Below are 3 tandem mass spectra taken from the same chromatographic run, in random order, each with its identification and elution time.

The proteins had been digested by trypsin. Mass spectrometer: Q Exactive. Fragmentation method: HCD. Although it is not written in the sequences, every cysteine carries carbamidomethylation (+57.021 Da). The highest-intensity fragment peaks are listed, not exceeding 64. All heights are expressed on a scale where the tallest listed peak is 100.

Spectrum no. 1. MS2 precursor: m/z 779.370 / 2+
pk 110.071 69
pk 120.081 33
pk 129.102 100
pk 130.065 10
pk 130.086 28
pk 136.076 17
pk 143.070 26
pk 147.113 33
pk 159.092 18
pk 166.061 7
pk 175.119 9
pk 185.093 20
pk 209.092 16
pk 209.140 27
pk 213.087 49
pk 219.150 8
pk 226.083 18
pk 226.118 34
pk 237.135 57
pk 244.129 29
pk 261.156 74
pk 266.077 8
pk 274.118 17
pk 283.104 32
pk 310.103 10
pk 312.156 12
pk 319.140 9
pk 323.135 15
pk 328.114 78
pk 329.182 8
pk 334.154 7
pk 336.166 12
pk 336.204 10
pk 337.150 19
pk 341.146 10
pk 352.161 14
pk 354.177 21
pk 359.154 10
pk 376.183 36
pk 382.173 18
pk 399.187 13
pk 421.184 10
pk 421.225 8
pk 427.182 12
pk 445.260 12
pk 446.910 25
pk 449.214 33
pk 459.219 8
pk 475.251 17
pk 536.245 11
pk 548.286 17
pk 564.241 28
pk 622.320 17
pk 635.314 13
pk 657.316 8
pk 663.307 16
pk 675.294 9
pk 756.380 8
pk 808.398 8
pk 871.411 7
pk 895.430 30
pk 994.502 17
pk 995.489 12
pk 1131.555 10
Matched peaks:
147.113	y1 +K
261.156	y2 +N
376.183	y3 +D
475.251	y4 +V
622.320	y5 +F
808.398	y6 +W
895.430	y7 +S
994.502	y8 +V
1131.555	y9 +H
213.087	b2 +DP
328.114	b3 +D
427.182	b4 +V
564.241	b5 +H
663.307	b6 +V
129.102	y1-H2O
130.086	y1-NH3
244.129	y2-NH3
359.154	y3-NH3
310.103	b3-H2O
185.093	a2
399.187	a4
536.245	a5
635.314	a6
209.140	int. VH-CO
237.135	int. VH
274.118	int. SW
312.156	int. PDV
334.154	int. WF
336.204	int. VHV
352.161	int. DVH
421.184	int. SWF
449.214	int. PDVH
548.286	int. PDVHV
110.071	imm. H
120.081	imm. F
159.092	imm. W
Top hit: DPDVHVSWFVDNK - confident
RT (min): 18.4

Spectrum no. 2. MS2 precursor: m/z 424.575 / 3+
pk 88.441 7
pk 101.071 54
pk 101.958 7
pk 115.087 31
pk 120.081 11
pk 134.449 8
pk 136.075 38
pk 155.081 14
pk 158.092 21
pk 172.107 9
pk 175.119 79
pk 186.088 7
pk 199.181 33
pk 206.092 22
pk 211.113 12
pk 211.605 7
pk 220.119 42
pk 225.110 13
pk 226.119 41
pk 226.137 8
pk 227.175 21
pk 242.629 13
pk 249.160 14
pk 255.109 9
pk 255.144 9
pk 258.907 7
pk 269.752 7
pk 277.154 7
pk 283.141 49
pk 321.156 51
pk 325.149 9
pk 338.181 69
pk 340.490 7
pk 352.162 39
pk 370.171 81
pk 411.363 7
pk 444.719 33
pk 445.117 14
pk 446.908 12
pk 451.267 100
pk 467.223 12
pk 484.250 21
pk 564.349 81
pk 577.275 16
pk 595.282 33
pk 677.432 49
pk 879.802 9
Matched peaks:
175.119	y1 +R
338.181	y2 +Y
451.267	y3 +I
226.137	y3²⁺
564.349	y4 +L
677.432	y5 +L
155.081	b2 +PG
283.141	b3 +Q
370.171	b4 +S
467.223	b5 +P
595.282	b6 +Q
158.092	y1-NH3
321.156	y2-NH3
352.162	b4-H2O
577.275	b6-H2O
255.144	a3
186.088	int. GQ
199.181	int. LL-CO
226.119	int. PQ
227.175	int. LL
249.160	int. IY-CO
277.154	int. IY
101.071	imm. Q
136.075	imm. Y
Top hit: PGQSPQLLIYR - confident
RT (min): 17.0

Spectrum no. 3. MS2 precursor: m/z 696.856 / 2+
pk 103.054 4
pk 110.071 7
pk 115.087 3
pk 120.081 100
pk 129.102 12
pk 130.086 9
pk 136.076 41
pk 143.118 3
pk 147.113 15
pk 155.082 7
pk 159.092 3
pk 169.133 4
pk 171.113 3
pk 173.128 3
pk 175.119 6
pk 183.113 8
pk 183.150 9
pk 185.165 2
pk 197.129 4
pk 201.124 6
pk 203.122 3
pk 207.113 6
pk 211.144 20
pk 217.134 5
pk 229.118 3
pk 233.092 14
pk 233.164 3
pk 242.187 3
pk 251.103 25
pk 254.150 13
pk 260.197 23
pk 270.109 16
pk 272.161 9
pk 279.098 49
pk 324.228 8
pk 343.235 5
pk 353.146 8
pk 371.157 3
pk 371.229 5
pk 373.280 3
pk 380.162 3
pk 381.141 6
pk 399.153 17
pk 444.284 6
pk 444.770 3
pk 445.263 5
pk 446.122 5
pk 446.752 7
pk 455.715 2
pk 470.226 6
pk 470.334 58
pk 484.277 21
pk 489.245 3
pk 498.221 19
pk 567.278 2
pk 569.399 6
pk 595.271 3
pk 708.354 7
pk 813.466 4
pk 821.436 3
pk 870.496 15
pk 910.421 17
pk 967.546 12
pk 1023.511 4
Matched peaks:
147.113	y1 +K
260.197	y2 +I
373.280	y3 +I
470.334	y4 +P
813.466	y7 +DDI
870.496	y8 +G
967.546	y9 +P
484.277	y9²⁺
279.098	b2 +YD
129.102	y1-H2O
130.086	y1-NH3
242.187	y2-H2O
251.103	a2
155.082	int. PG
183.150	int. IP-CO
201.124	int. DI-CO
211.144	int. IP
229.118	int. DI
270.109	int. PGD
324.228	int. IPI
498.221	int. PGDDI
595.271	int. PGDDIP
120.081	imm. F
136.076	imm. Y
Top hit: YDFPGDDIPIIK - confident
RT (min): 20.1